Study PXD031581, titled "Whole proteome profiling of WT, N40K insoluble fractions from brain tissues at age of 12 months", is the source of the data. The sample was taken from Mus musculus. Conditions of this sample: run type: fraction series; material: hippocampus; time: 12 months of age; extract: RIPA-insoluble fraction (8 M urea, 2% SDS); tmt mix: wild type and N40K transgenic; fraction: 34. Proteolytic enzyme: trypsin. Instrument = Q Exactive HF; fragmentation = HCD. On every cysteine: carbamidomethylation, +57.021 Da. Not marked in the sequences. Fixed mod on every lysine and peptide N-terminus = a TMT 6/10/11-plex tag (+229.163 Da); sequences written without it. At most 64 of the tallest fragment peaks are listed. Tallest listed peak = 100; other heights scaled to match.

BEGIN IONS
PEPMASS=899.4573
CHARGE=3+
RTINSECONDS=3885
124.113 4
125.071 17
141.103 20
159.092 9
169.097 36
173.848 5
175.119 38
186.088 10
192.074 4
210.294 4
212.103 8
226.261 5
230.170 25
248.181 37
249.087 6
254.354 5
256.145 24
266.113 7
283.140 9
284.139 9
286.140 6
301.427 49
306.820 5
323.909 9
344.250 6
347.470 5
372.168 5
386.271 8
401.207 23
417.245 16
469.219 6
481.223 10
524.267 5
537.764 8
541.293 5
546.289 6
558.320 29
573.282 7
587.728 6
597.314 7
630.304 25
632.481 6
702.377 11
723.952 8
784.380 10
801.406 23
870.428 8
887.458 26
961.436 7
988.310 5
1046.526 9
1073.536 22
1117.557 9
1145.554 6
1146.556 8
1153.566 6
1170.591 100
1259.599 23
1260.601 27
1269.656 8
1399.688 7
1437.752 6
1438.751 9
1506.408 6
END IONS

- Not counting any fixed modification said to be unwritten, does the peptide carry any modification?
  Modified: yes (deamidation on N3).

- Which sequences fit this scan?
  RGN[+0.9840]AGDCLANPAVPWGQGVEIER
Chance of being right: 95%

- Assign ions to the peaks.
  141.103: int. PA-CO, 159.092: immonium W, 169.097: int. PA, 175.119: y_1, 186.088: int. AN, 212.103: int. NP, 230.170: cleaved tag, 256.145: int. PW-CO, 283.140: int. ANP, 284.139: int. PW, 286.140: int. GVE, 372.168: int. WGQ, 386.271: b_1, 401.207: b_6++, 417.245: y_3, 469.219: int. PWGQ, 481.223: b_7++, 537.764: b_8++, 541.293: b_3-NH3, 546.289: y_4, 558.320: b_3, 573.282: b_9++, 630.304: b_10++, 702.377: y_6, 784.380: b_6-NH3, 801.406: b_6, 870.428: y_8-NH3, 887.458: y_8, 961.436: b_7, 1073.536: y_9, 1117.557: a_9, 1145.554: b_9, 1146.556: b_9 iso1, 1153.566: y_10-NH3, 1170.591: y_10, 1259.599: b_10, 1260.601: b_10 iso1, 1269.656: y_11, 1437.752: y_13, 1438.751: y_13 iso1

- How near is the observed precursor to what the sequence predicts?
  The calculated m/z is 899.4519, so the error is +6.0 ppm.

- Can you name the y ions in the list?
  y1, y3, y4, y6, y8, y9, y10, y11 and y13.